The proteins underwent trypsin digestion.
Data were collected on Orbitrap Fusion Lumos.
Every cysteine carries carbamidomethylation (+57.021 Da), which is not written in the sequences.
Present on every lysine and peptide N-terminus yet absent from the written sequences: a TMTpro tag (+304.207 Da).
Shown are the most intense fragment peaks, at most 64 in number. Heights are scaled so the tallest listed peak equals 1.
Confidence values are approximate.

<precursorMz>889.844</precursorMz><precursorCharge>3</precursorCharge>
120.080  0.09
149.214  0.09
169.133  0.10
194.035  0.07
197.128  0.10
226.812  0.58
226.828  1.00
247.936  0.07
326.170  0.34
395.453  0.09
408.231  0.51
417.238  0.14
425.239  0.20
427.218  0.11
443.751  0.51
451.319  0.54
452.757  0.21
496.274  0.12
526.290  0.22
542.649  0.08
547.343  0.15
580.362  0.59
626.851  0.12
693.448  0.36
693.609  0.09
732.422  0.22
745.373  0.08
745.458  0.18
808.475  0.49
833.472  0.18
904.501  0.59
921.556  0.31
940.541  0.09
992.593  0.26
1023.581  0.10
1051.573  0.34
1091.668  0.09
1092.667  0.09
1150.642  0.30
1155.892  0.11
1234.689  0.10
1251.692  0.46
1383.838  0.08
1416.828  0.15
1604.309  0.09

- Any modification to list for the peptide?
  No, there is none to report.

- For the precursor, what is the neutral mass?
  Neutral mass: 2666.510 Da; formula: (m/z − 1.00728) × 3.

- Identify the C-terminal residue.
  Lysine (K)

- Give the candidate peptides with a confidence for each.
  LEGQTAFVTPVEVALDLEK
Confidence: secure, 99%
Runners-up: n/a

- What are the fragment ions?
  120.080 imm. F, 169.133 internal PV-CO, 197.128 internal PV, 326.170 internal PVE, 425.239 internal PVEV, 427.218 internal TPVE, 451.319 y1, 496.274 internal PVEVA, 547.343 b2, 580.362 y2, 693.448 y3, 732.422 b4, 808.475 y4, 833.472 b5, 904.501 b6, 921.556 y5, 992.593 y6, 1023.581 y16-H2O++, 1051.573 b7, 1091.668 y7, 1092.667 y7 M+1, 1150.642 b8, 1251.692 b9, 1416.828 y10